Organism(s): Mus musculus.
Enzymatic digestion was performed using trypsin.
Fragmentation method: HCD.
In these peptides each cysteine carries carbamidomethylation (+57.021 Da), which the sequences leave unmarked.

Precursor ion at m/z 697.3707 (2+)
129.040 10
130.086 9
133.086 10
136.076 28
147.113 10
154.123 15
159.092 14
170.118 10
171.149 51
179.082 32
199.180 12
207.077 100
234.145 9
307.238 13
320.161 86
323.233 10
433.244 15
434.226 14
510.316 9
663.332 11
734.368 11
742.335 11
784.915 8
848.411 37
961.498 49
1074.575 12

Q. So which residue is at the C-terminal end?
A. Lysine, written K.

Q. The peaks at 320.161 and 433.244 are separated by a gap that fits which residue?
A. Taking the difference yields 113.083, in agreement with leucine or isoleucine (L/I), residue mass 113.084.

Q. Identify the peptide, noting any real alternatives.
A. (carb)-YLILNATQAESK
Conf.: 85%

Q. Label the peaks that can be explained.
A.
  130.09 y1-NH3
  136.08 imm(Y)
  147.11 y1
  179.08 a1
  207.08 b1
  234.15 y2
  320.16 b2
  433.24 b3
  434.23 y4
  663.33 y6
  734.37 y7
  848.41 y8
  961.50 y9
  1074.58 y10

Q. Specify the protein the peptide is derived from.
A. 14-3-3 protein beta/alpha (Ywhab, Q9CQV8), residues 106 to 117.